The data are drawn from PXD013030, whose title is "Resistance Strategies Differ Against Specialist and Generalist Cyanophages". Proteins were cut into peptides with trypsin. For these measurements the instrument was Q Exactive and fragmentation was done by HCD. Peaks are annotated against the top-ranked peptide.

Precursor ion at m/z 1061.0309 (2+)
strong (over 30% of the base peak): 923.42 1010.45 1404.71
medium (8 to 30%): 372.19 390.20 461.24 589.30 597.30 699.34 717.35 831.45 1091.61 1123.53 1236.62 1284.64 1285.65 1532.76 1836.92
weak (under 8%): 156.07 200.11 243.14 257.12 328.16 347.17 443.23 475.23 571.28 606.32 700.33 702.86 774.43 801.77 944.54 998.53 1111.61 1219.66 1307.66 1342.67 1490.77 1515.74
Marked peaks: 597.30 = y5, 923.42 = y9, 1010.45 = y10 +S, 1123.53 = y11 +I, 1236.62 = y12 +L, 1307.66 = y13 +A, 1404.71 = y14 +P, 702.86 = y14++, 1532.76 = y15 +Q, 390.20 = b3 +ELF, 461.24 = b4 +A, 589.30 = b5 +Q, 717.35 = b6 +Q, 998.53 = b9 +PAL, 1111.61 = b10 +I, 1515.74 = y15-NH3, 372.19 = b3-H2O, 443.23 = b4-H2O, 571.28 = b5-H2O, 699.34 = b6-H2O, 700.33 = b6-NH3, 257.12 = QQ internal, 328.16 = AQQ internal, 347.17 = FAQ internal, 475.23 = FAQQ internal
Putative peptide: ELFAQQPALISPGGN[+0.9840]AYTSR (prob. 95%)
Chemical formula: C94H145N25O31; Calculated monoisotopic mass: 2120.0538 Da; Share of listed intensity explained: 79%; Neutral mass: 2120.047 Da; Order taken from the database: E1-F3, P12-N15, A16-R20